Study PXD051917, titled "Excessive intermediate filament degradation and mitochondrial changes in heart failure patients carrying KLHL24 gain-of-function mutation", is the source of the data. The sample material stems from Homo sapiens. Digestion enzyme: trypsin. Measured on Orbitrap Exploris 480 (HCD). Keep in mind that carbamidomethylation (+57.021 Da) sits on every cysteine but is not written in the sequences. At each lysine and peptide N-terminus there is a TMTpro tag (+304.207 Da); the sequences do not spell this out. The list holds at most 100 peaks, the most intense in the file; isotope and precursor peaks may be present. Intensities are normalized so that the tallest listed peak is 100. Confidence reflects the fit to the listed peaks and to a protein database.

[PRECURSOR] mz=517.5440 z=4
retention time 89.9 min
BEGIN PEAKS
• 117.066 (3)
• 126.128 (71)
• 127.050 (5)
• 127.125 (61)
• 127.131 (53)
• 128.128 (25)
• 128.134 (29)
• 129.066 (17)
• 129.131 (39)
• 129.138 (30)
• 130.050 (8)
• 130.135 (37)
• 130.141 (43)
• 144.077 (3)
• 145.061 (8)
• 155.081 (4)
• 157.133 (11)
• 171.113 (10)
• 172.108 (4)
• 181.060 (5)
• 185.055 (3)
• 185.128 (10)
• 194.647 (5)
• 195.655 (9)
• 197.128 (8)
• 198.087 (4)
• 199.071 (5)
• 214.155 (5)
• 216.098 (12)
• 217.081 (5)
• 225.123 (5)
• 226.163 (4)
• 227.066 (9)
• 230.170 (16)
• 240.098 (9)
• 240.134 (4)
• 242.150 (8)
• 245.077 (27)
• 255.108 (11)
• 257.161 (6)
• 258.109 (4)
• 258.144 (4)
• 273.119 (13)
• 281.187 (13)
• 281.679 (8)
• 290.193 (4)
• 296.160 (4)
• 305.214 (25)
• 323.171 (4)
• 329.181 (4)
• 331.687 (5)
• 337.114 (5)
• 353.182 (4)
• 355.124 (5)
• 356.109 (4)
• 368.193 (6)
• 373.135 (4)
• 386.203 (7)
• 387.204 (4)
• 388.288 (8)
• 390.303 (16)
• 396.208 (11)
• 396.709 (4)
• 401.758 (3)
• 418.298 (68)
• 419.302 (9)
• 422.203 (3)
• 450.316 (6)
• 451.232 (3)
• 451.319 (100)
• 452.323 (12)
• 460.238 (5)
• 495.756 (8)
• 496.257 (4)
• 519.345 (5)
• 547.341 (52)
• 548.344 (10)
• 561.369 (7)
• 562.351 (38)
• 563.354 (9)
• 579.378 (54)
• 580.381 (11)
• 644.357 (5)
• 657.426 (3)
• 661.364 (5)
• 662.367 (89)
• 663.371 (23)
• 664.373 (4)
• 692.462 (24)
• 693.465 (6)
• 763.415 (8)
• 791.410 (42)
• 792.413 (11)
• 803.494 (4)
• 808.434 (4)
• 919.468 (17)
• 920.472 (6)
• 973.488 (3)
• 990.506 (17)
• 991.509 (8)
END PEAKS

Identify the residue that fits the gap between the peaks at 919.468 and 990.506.
A residue mass of 71.037, that of alanine (A), matches the observed gap of 71.038.

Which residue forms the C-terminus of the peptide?
Lysine, symbol K.

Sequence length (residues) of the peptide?
Residues: 13.

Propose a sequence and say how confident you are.
IEDEQALGSQLQK [0.99]

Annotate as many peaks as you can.
117.066 is int. GS-CO, 126.128 is reporter ion, 127.050 is int. GS-H2O, 127.125 is reporter ion, 127.131 is reporter ion, 128.128 is reporter ion, 128.134 is reporter ion, 129.131 is reporter ion, 129.138 is reporter ion, 130.135 is reporter ion, 130.141 is reporter ion, 145.061 is int. GS, 157.133 is int. AL-CO, 171.113 is int. LG, 185.128 is int. AL, 198.087 is int. SQ-H2O, 214.155 is int. QL-CO, 216.098 is int. SQ, 217.081 is int. ED-CO, 226.163 is y1++, 227.066 is int. ED-H2O, 240.098 is int. EQ-H2O, 240.134 is int. LGS-H2O, 242.150 is int. QL, 245.077 is int. ED, 255.108 is int. GSQ-H2O, 258.109 is int. EQ, 258.144 is int. LGS, 273.119 is int. GSQ, 281.679 is y2-NH3++, 290.193 is y2++, 305.214 is cleaved tag, 329.181 is int. SQL, 355.124 is int. DEQ-H2O, 373.135 is int. DEQ, 386.203 is int. LGSQ, 387.204 is int. LGSQ M+1, 390.303 is a1+, 418.298 is b1+, 419.302 is b1+ M+1, 451.319 is y1+, 452.323 is y1+ M+1, 519.345 is a2+, 547.341 is b2+, 548.344 is b2+ M+1, 561.369 is y2-H2O+, 562.351 is y2-NH3+, 563.354 is y2-NH3+ M+1, 579.378 is y2+, 580.381 is y2+ M+1, 644.357 is b3-H2O+, 662.367 is b3+, 663.371 is b3+ M+1, 664.373 is b3+ M+2, 692.462 is y3+, 693.465 is y3+ M+1, 763.415 is a4+, 791.410 is b4+, 792.413 is b4+ M+1, 803.494 is y4-NH3+, 919.468 is b5+, 920.472 is b5+ M+1, 973.488 is b6-NH3+, 990.506 is b6+, 991.509 is b6+ M+1

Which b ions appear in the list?
b1, b2, b3, b4, b5 and b6.

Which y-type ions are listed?
y1, y2 and y3.

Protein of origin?
Myosin-7 (MYH7, P12883), residues 1094 to 1106.

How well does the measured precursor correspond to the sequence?
The theoretical m/z is 517.5449, which gives an error of -1.7 ppm.